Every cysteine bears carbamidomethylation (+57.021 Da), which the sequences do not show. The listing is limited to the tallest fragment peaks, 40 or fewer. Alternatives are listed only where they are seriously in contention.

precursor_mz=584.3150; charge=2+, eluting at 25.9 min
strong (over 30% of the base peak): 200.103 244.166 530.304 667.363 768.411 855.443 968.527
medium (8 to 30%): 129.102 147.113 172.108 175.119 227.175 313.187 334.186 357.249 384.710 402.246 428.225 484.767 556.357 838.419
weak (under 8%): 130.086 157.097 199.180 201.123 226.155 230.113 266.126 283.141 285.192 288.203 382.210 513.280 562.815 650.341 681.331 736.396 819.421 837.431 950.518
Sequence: [+43.0058]-GVLSTHQNIR
Assignment confidence: confident, 99%
Alternative assignments: none found
Mods: carbamylation on the N-terminus
Elemental formula: C48H82N18O16
Theoretical neutral mass: 1166.6156 Da
Intensity explained: 73%
Cleavages seen: 8 of 9
Protein match: Malonate--CoA ligase ACSF3, mitochondrial (ACSF3, Q4G176)
Residues: 211-220
Protein's organism: Homo sapiens
Observed mass: 1166.615 Da
Marked peaks: 172.108: a2, 175.119: y1, 200.103: b2, 201.123: internal-LS, 266.126: internal-HQ, 285.192: a3, 288.203: y2, 313.187: b3, 334.186: y5 2+, 382.210: b4-H2O, 384.710: y6 2+, 402.246: y3, 428.225: y7 2+, 484.767: y8 2+, 513.280: y4-NH3, 530.304: y4, 650.341: y5-NH3, 667.363: y5, 768.411: y6, 837.431: y7-H2O, 838.419: y7-NH3, 855.443: y7, 950.518: y8-H2O, 968.527: y8

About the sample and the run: The sample analysed here came from Homo sapiens. Sample conditions: clinical group: histologically normal; time: adult; material: monocytes; extract: basic reversed-phase peptide fractionation; method: basic reversed-phase fractionation, LTQ Orbitrap Elite; fraction: 16. The enzyme used for digestion was trypsin. Fragmentation | HCD.